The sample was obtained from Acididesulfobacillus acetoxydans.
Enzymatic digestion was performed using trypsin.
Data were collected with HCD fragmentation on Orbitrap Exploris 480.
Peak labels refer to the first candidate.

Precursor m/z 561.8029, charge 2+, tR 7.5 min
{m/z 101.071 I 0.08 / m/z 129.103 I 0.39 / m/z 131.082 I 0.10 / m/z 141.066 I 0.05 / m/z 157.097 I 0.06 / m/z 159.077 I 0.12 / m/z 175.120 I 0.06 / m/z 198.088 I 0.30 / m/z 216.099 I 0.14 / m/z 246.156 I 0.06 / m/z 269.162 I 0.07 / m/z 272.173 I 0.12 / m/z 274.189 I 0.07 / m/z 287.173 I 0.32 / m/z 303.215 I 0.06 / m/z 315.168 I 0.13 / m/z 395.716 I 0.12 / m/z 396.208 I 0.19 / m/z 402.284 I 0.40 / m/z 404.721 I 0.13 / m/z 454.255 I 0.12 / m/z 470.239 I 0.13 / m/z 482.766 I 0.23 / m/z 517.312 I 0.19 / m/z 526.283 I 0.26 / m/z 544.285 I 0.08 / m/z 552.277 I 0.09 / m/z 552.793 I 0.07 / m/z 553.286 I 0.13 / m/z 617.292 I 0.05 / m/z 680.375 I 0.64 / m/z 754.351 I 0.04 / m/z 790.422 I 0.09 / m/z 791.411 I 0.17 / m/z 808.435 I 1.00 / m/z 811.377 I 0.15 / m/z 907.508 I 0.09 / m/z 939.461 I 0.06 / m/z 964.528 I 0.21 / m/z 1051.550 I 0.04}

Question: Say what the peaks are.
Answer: 303.215 -> y2 +RK; 402.284 -> y3 +V; 517.312 -> y4 +D; 680.375 -> y5 +Y; 808.435 -> y6 +Q; 404.721 -> y6^2; 907.508 -> y7 +V; 454.255 -> y7^2; 964.528 -> y8 +G; 482.766 -> y8^2; 1051.550 -> y9 +S; 526.283 -> y9^2; 159.077 -> b2 +AS; 216.099 -> b3 +G; 315.168 -> b4 +V; 129.103 -> y1-H2O; 790.422 -> y6-H2O; 791.411 -> y6-NH3; 395.716 -> y6-H2O^2; 396.208 -> y6-NH3^2; 141.066 -> b2-H2O; 198.088 -> b3-H2O; 131.082 -> a2; 287.173 -> a4; 552.793 -> p-H2O^2; 553.286 -> p-NH3^2; 157.097 -> internal GV; 101.071 -> imm. Q

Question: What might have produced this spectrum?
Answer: ASGVQYDVRK
How sure: confident

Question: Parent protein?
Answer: NADH-quinone oxidoreductase subunit D (nuoD, A0A8S0X0P8), residues 224 to 233.

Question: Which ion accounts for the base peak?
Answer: Identity of m/z 808.435: y6 - the last 6 residues (QYDVRK), charge 1+.